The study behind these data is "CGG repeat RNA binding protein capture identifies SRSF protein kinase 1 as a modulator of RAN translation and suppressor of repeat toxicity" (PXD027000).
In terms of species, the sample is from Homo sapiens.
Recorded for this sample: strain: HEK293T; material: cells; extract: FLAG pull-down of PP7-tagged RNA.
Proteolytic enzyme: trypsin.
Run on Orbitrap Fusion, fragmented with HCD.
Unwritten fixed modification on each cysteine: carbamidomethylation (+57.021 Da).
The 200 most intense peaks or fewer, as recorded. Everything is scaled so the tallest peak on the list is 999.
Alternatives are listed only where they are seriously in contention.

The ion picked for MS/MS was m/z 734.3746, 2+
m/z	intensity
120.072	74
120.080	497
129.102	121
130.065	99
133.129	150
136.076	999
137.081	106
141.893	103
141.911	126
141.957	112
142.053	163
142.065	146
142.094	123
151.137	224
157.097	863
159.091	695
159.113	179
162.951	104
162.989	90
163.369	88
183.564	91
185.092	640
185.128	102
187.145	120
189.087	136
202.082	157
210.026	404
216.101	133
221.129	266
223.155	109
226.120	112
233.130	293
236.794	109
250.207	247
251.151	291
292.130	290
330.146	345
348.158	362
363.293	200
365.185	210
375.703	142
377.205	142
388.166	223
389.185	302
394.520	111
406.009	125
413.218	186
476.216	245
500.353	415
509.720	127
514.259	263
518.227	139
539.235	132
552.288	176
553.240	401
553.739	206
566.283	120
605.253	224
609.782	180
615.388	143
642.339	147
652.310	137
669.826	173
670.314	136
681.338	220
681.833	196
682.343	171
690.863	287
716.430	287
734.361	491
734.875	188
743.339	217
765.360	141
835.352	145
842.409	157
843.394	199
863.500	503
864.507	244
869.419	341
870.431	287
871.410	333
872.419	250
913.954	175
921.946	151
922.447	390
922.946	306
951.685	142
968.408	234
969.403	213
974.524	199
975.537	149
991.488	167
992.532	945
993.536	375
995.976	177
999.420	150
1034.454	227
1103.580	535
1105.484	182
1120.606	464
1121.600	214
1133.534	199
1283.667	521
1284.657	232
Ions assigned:
ion	m/z
immonium Y	136.076
y8+	992.532
a2+	157.097
b2+	185.092
y9-NH3+	1103.580
y10+	1283.667
y7+	863.500
immonium F	120.080
y9+	1120.606
y4+	500.353
b9++	553.240
y8+ M+1	993.536
b3+	348.158
b3-H2O+	330.146
int. PYQ	389.185
int. HL	251.151
int. YQ	292.130
y11++	690.863
y6+	716.430
y2+	250.207
b4+	476.216
y7+ M+1	864.507
b8+	968.408
y1+	151.137
b5+	605.253
y9+ M+1	1121.600
b8+ M+1	969.403
b9++ M+1	553.739
y3+	363.293
y8-H2O+	974.524
b9+	1105.484
b10++	609.782
y9-NH3++	552.288
y1-H2O+	133.129
y10++	642.339
b7-H2O+	835.352
y5+	615.388
int. PYQE	518.227
int. HL-CO	223.155
immonium Y M+1	137.081
Call: SPYQEFTDHLVK[+4.0251], 0.99
PTMs: a SILAC label on K12
Chemical formula: C67H94[2H]4N16O21
Theoretical neutral mass: 1466.7344 Da
Intensity explained: 52%
Cleavages seen: 11 of 11
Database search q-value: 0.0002
Protein: Small ribosomal subunit protein uS5 (RPS2, P15880)
Protein positions: 264-275